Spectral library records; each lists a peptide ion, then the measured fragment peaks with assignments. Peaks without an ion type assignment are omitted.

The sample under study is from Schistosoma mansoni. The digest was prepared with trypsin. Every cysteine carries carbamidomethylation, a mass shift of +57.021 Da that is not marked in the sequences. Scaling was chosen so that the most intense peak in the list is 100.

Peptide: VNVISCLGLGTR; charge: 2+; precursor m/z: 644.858
133.043 13 imm. C(cam)
175.119 57 y1
197.092 13 b2-NH3
214.118 100 b2
228.134 10 int GLG
284.195 7 int LGL
313.187 27 b3
315.176 13 y3-H2O
316.158 4 y3-NH3
327.202 4 int NVI
331.142 3 int CLG
333.188 5 y3
503.294 14 y5
616.381 8 y6
776.408 13 y7
863.435 76 y8
976.525 53 y9
1075.594 17 y10
Posterior probability: 99%

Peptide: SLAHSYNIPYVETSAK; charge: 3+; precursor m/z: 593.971
129.102 14 y1-H2O
130.086 8 y1-NH3
136.075 18 imm. Y
147.113 12 y1
173.128 12 a2
181.109 2 int AH-CO
183.149 6 int IP-CO
200.140 3 y2-H2O
201.123 4 b2
209.104 7 int AH
211.144 2 int IP
218.151 3 y2
225.098 4 int HS
229.118 2 int VE
233.129 30 int PY-CO
261.123 19 int PY
296.136 5 int AHS
305.182 10 y3
330.166 3 int VET
360.193 7 int PYV
381.224 6 a4
406.230 17 y4
409.219 11 b4
447.732 5 y8^2+
478.241 2 b5-H2O
489.235 7 int PYVE
496.251 13 b5
502.206 6 int HSYN
517.263 4 y5-H2O
535.272 22 y5
631.323 2 a6
634.340 50 y6
641.304 19 b6-H2O
659.311 11 b6
745.363 12 a7
755.349 13 b7-H2O
756.338 3 b7-NH3
773.358 92 b7
797.402 53 y7
858.446 4 a8
868.432 3 b8-H2O
869.419 3 b8-NH3
886.441 26 b8
894.457 100 y8
989.536 11 y9-H2O
Posterior probability: 99%